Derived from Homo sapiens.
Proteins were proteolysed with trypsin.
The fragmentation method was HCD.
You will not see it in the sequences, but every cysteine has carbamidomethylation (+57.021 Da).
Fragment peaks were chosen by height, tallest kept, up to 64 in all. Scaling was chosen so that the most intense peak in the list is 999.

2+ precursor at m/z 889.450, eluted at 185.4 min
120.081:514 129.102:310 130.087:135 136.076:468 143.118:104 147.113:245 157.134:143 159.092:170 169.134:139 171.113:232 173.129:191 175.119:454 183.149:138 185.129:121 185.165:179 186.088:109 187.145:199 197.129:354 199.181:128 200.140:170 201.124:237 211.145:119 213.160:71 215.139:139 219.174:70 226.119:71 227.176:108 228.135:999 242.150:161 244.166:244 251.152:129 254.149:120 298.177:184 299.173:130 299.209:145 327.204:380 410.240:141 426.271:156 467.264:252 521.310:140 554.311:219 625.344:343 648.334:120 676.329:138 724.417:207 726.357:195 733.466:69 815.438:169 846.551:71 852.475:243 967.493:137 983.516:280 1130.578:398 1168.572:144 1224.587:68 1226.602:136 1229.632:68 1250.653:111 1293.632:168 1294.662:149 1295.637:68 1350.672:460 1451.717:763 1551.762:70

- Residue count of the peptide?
  Its length is 15 residues.

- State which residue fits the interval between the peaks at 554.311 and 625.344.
  That is a gap of 71.033, so it matches alanine (A) (residue mass 71.037).

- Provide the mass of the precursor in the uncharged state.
  1776.885 Da. Working: subtract the proton mass 1.00728 from the m/z, then multiply by 2.

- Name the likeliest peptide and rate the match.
  [Carbamyl]-ALVTGYFMQVAHLER, probability 0.90

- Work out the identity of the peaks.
  120.081 = imm. F; 136.076 = imm. Y; 143.118 = internal-VA-CO; 171.113 = internal-VA; 173.129 = internal-VT-CO; 175.119 = y1; 185.165 = internal-LV-CO; 200.140 = a2; 201.124 = internal-VT; 213.160 = internal-LV; 228.135 = b2; 251.152 = internal-HL; 299.173 = internal-QVA; 299.209 = a3; 327.204 = b3; 410.240 = b4-H2O; 467.264 = b5-H2O; 554.311 = y4; 625.344 = y5; 648.334 = b6; 724.417 = y6; 726.357 = y12++; 852.475 = y7; 983.516 = y8; 1130.578 = y9; 1224.587 = b11; 1293.632 = y10; 1350.672 = y11; 1451.717 = y12